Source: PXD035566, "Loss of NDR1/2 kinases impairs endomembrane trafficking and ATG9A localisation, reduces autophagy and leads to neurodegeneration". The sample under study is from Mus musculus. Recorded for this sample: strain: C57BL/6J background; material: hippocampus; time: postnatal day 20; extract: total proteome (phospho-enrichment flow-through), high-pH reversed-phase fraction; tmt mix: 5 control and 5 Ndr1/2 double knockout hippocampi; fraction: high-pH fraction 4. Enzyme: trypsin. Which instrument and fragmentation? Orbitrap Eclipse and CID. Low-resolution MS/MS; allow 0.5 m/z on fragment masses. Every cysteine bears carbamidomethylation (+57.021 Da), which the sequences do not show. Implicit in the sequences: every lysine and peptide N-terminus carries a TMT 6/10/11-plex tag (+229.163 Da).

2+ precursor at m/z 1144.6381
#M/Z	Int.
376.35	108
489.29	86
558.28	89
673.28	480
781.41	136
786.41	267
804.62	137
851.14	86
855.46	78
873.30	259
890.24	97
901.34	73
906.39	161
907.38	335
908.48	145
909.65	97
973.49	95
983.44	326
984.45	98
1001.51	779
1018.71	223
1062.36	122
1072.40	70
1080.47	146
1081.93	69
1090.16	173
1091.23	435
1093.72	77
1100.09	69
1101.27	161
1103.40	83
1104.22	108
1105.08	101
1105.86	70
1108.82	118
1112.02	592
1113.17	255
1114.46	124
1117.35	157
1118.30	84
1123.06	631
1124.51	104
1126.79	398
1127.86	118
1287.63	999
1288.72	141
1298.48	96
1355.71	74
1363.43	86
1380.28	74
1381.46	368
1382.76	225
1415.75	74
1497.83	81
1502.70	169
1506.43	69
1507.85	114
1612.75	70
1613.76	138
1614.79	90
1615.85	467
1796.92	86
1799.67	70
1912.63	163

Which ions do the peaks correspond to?
376.35 (y1), 489.29 (y2), 804.62 (y5), 1287.63 (y10), 1415.75 (y11), 1502.70 (y12), 1615.85 (y13), 558.28 (b3), 673.28 (b4), 786.41 (b5), 873.30 (b6), 1001.51 (b7), 1355.71 (b11), 1799.67 (b15), 855.46 (b6-H2O), 983.44 (b7-H2O), 1080.47 (b8-H2O), 973.49 (a7), 1288.72 (y10 isotope)

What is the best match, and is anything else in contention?
#1 SLQDLSQPGAEETTLLK (99%)

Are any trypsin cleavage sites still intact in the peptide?
None.

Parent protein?
MKIAA0297 protein (Tecpr2, Q6ZQE1), residues 800 to 816.

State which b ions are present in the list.
b3, b4, b5, b6, b7, b11 and b15.

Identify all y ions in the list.
y1, y2, y5, y10, y11, y12 and y13.